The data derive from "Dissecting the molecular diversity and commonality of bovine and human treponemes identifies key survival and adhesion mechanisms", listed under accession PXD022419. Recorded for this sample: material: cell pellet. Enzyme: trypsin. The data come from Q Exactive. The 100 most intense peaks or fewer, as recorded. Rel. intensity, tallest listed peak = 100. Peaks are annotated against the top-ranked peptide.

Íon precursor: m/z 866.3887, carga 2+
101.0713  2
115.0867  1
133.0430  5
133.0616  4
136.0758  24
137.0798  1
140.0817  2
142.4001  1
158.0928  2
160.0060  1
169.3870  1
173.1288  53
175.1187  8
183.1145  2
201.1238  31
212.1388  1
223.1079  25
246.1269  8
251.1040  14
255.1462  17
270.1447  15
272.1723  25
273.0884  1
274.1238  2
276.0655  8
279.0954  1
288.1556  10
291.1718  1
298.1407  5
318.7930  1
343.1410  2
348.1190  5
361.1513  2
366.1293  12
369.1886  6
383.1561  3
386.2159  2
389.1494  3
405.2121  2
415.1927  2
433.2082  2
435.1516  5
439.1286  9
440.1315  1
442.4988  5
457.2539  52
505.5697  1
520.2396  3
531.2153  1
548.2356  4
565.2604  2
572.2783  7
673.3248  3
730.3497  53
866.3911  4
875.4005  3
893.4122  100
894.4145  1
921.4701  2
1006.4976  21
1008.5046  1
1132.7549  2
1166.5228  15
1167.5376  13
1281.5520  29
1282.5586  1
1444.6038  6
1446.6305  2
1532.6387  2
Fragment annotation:
133.0430	C(cam) immonium
136.0758	Y immonium
137.0798	Y immonium isotope
158.0928	y1-NH3
173.1288	a2
175.1187	y1
183.1145	b2-H2O
201.1238	b2
223.1079	internal SY-CO
246.1269	internal C[Carbamidomethyl]I-CO
251.1040	internal SY
255.1462	y2-NH3
270.1447	b3-H2O
272.1723	y2
274.1238	internal C[Carbamidomethyl]I
276.0655	internal DC[Carbamidomethyl]
279.0954	internal YD
288.1556	b3
348.1190	internal SYD-H2O
366.1293	internal SYD
369.1886	y3-NH3
386.2159	y3
389.1494	internal DC[Carbamidomethyl]I
433.2082	b4-H2O
439.1286	internal YDC[Carbamidomethyl]
440.1315	internal YDC[Carbamidomethyl] isotope
457.2539	y4
548.2356	b5-H2O
572.2783	y5
673.3248	y6
730.3497	y7
866.3911	parent 2+
875.4005	y8-H2O
893.4122	y8
894.4145	y8 isotope
1006.4976	y9
1166.5228	y10
1281.5520	y11
1282.5586	y11 isotope
1444.6038	y12
Call: SLSYDC[Carbamidomethyl]IYGTDANPR
Confidence: secure, 99%
Elemental formula: C73H110N20O27S
Precursor error: +3.4 ppm
Bond coverage: 13 of 14
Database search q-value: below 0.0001
Observed mass: 1730.763 Da
Order not fixed by the main ion series: S1-L2